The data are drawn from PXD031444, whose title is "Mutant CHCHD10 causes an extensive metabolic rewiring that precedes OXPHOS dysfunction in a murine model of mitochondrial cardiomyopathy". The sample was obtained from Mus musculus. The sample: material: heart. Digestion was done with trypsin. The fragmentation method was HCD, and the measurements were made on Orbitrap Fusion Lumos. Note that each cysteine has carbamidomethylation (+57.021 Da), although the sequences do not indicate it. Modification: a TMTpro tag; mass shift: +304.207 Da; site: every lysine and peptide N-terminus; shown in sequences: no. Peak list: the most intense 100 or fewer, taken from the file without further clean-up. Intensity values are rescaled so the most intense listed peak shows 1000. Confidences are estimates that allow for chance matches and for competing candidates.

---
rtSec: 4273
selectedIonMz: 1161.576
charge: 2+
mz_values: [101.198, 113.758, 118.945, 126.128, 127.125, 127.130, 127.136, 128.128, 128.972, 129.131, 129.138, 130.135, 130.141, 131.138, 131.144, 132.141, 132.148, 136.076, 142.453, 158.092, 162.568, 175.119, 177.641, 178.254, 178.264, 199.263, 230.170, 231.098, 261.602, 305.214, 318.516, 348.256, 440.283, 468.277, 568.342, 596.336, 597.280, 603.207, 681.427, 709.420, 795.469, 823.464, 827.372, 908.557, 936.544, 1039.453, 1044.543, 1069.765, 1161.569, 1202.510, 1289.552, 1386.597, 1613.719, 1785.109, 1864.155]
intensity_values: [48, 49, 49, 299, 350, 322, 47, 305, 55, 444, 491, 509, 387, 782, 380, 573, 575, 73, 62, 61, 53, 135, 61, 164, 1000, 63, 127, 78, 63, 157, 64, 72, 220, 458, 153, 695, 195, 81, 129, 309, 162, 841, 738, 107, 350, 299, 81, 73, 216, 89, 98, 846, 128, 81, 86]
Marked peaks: 175.119 [y1]; 597.280 [y4]; 827.372 [y6]; 1039.453 [y8]; 1202.510 [y9]; 1289.552 [y10]; 1386.597 [y11]; 1613.719 [y13]; 468.277 [b1]; 596.336 [b2]; 709.420 [b3]; 823.464 [b4]; 936.544 [b5]; 158.092 [y1-NH3]; 440.283 [a1]; 568.342 [a2]; 681.427 [a3]; 795.469 [a4]; 908.557 [a5]; 1161.569 [precursor++]; 231.098 [int. TE]; 603.207 [int. PDTEC]; 136.076 [imm(Y)]; 305.214 [intact tag]; 126.128 [reporter]; 127.125 [reporter]; 127.130 [reporter]; 127.136 [reporter]; 128.128 [reporter]; 129.131 [reporter]; 129.138 [reporter]; 130.135 [reporter]; 130.141 [reporter]; 131.138 [reporter]; 131.144 [reporter]; 132.141 [reporter]; 132.148 [reporter]
Possible identities:
- YQLNLPSYPDTECVYR | 99%
Elemental formula: C98[13C]7H157N23[15N]2O32S
Monoisotopic mass: 2321.1323 Da
Share of listed intensity explained: 84%
Protein: NAD(P)H-hydrate epimerase (Naxe, Q8K4Z3)
Protein positions: 265-280
Species: Mus musculus
Observed mass: 2321.137 Da
Residues whose order the peaks leave open: P9-D10, T11-E12, C13-Y15